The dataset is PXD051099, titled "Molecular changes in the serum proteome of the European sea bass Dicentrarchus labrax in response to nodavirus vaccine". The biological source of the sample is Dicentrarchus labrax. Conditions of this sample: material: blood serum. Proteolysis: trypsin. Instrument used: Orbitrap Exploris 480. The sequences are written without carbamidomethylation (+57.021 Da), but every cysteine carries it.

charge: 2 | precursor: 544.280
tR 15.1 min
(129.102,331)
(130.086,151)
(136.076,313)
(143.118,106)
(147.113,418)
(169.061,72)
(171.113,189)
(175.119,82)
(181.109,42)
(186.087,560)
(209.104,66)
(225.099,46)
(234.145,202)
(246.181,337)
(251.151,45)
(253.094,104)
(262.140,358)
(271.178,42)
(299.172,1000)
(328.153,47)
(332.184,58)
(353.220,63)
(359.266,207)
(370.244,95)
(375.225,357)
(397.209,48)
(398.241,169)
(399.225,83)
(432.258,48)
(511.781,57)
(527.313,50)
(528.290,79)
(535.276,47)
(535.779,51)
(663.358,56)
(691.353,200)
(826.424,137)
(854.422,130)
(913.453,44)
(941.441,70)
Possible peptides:
1) VRGNTYYSK | confident
Mods: none
Formula: C48H74N14O15
Monoisotopic mass: 1086.5458 Da
Share of listed intensity explained: 35%
Backbone bonds with an ion: 4 of 8
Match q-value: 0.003
Precursor neutral mass: 1086.545 Da
Peak identities:
y1	147.113
y1-H2O	129.102
Imm-Y	136.076
y2	234.145
b6	691.353
y1-NH3	130.086
a7	826.424
b7	854.422
b5	528.290
b8	941.441
a6	663.358
prec-H2O²⁺ M+1	535.779
y3	397.209
prec-H2O²⁺	535.276
a8	913.453